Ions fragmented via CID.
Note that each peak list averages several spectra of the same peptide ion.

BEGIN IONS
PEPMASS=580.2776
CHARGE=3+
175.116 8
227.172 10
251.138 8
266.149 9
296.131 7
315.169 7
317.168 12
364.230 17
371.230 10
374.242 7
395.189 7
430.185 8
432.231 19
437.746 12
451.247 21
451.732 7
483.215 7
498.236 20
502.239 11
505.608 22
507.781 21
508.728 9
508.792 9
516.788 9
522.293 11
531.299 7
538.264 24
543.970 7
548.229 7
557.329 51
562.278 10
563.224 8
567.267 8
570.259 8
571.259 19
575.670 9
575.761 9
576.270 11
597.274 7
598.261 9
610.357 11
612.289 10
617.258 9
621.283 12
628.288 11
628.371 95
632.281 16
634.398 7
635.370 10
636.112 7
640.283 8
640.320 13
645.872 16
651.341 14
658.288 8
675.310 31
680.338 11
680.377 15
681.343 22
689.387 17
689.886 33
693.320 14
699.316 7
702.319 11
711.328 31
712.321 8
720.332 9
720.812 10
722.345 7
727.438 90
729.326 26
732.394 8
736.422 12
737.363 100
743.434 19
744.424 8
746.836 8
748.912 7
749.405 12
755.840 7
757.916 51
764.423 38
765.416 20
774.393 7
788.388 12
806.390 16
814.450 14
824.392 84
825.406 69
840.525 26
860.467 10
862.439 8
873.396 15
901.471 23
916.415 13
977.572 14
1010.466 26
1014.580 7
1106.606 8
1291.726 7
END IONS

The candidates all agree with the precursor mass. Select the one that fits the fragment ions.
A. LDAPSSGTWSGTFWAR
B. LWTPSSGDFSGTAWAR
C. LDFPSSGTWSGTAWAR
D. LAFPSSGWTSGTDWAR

Candidate A.

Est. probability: 99%
Identified fragments: y1 (175.116), int PSSGT (430.185), y3 (432.231), y4-17 (562.278), b6 (571.259), y10-18^2 (575.761), y10-17^2 (576.270), b7 (628.288), y5 (680.338), b8-18 (711.328), b8-18 13C (712.321), y13^2 (720.332), b8 (729.326), y6 (737.363), y14-18^2 (746.836), y14^2 (755.840), y7-18 (806.390), y7 (824.392), y7 13C (825.406), y8 (1010.466)